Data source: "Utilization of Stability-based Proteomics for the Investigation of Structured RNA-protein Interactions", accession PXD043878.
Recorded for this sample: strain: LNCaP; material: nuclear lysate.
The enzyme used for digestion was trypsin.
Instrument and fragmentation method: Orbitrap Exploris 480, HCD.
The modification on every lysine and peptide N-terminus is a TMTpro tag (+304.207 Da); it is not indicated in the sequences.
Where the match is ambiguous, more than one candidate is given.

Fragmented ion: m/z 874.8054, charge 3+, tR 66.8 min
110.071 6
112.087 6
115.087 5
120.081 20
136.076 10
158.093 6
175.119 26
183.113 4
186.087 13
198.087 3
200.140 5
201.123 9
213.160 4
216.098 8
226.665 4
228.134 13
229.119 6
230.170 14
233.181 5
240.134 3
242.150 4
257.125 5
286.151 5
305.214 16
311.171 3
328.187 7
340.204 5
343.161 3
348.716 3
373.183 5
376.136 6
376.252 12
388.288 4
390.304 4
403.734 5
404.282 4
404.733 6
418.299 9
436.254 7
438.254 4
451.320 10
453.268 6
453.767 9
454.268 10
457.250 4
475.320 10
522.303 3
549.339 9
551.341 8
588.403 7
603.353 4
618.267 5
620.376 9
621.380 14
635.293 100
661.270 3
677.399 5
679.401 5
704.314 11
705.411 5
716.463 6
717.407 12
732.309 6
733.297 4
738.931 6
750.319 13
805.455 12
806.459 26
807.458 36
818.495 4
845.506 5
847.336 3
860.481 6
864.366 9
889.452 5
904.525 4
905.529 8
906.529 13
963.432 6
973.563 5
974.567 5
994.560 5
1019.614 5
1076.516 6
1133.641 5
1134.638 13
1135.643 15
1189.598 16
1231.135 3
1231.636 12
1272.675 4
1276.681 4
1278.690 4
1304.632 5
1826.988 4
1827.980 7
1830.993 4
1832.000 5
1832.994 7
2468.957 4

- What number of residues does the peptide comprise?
  Peptide length = 21 residues.

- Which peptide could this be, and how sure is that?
  AVLQEFGRIDILVNN[+0.9840]GGMSQR [very strong, 99%]

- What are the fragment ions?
  112.087 imm R-NH3, 120.081 imm F, 158.093 y1-NH3+, 175.119 y1+, 286.151 y2-NH3+, 305.214 intact tag, 373.183 y3-NH3+, 376.252 b1+, 475.320 b2+, 588.403 b3+, 603.353 b8++, 618.267 y6-NH3+, 635.293 y6+, 716.463 b4+, 717.407 b10++, 732.309 y7-H2O+, 733.297 y7-NH3+, 750.319 y7+, 845.506 b5+, 847.336 y8-NH3+, 864.366 y8+, 889.452 y16++, 963.432 y9+, 974.567 b6-H2O+, 994.560 b15++, 1076.516 y10+, 1189.598 y11+, 1304.632 y12+

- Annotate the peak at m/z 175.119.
  m/z: 175.119 | Ion: y1+ | Description: the last residue (R), charge 1+

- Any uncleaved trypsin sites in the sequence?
  1, located after R8.

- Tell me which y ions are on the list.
  y1, y6, y7, y8, y9, y10, y11, y12 and y16.

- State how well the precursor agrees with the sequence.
  Expected m/z 874.8046; deviation +0.9 ppm.